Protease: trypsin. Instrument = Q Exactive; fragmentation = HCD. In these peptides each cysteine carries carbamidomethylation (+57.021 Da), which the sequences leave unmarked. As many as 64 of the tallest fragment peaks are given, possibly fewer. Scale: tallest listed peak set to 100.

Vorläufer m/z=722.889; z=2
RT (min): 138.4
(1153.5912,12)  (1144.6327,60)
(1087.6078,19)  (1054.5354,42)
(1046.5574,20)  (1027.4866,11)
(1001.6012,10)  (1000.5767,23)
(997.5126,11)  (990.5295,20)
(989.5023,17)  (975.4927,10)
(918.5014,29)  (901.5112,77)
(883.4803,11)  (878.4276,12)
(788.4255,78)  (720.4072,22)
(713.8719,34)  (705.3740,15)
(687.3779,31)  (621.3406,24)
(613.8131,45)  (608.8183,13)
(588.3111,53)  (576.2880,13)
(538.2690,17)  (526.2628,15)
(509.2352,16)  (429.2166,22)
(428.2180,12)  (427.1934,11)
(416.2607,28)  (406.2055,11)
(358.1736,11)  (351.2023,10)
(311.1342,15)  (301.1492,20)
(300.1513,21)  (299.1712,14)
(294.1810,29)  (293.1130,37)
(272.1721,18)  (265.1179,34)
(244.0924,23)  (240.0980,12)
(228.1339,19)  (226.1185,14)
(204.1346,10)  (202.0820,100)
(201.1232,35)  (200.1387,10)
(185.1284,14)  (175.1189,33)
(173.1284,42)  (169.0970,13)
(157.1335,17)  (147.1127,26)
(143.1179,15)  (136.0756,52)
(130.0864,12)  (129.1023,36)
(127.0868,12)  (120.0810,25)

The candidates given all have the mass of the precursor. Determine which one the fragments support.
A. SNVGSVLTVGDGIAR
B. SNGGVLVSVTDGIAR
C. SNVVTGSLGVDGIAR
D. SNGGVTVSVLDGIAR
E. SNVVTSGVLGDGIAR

Answer: A
b and y ions that find a matching peak: 12 for A, 3 for B, 6 for C, 3 for D and 7 for E.

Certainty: near certain
Peaks accounted for: 175.1189 [y1], 202.0820 [b2], 301.1492 [b3], 358.1736 [b4], 416.2607 [y4], 427.1934 [b5-18], 526.2628 [b6-18], 588.3111 [y6], 687.3779 [y7], 788.4255 [y8], 901.5112 [y9], 1000.5767 [y10], 1087.6078 [y11], 1144.6327 [y12]